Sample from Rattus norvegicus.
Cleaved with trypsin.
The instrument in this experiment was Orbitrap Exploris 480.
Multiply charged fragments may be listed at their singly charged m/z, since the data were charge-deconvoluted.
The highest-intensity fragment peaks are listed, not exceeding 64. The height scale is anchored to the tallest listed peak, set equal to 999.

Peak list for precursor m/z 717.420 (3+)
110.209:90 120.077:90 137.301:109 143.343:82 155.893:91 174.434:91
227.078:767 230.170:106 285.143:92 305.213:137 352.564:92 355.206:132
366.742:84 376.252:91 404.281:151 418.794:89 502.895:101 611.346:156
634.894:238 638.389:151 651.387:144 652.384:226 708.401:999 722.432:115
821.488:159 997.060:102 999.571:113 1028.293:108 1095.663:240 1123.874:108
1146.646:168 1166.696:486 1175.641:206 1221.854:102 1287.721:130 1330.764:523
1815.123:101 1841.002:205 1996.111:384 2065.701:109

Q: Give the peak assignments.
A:
y2+ +C(+57.02)K(+304.21)	611.346
y3+ +P	708.401
y4+ +L	821.488
b1+ +(+304.21)-A	376.252
b5+	1095.663
b6+ +A	1166.696
tag ion	305.213

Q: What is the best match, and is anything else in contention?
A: (+304.21)-AK(+304.21)GETAYLPC(+57.02)K(+304.21) (99%)

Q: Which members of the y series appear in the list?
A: y2, y3 and y4.

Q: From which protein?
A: Coxsackievirus and adenovirus receptor homolog (Cxadr, Q9R066), residues 32 to 42.

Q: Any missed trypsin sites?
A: 1, located after K2.